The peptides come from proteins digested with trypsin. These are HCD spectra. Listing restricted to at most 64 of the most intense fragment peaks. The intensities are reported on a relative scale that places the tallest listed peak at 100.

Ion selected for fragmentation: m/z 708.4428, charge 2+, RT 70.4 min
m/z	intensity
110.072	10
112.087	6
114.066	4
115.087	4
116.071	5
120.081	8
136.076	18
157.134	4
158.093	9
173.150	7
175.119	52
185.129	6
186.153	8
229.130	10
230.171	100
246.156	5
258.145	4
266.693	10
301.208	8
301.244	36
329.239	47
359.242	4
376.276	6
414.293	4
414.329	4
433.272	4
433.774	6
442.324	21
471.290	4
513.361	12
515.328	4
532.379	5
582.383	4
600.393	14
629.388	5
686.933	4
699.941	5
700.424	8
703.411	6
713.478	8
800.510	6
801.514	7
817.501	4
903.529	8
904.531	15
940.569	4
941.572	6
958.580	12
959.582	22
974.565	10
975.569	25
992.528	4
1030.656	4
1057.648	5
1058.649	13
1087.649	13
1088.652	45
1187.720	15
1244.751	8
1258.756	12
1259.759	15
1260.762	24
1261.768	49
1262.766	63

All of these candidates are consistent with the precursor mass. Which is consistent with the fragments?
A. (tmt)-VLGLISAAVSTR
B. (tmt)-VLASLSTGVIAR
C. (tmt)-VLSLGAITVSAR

The answer is B, (tmt)-VLASLSTGVIAR. Matches among the b and y ions: 5 for A, 16 for B and 6 for C.

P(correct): 0.99
What each peak is: y1 = 175.119 | y2 = 246.156 | y3 = 359.242 | y5 = 515.328 | y7 = 703.411 | y9 = 903.529 | y10 = 974.565 | y11 = 1087.649 | b1 = 329.239 | b2 = 442.324 | b3 = 513.361 | b4 = 600.393 | b5 = 713.478 | b6 = 800.510 | b8 = 958.580 | b9 = 1057.648 | y1-NH3 = 158.093 | y2-NH3 = 229.130 | b4-H2O = 582.383 | b8-H2O = 940.569 | a1 = 301.244 | a2 = 414.329 | int TGV = 258.145 | immonium R-NH3 = 112.087 | cleaved tag = 230.171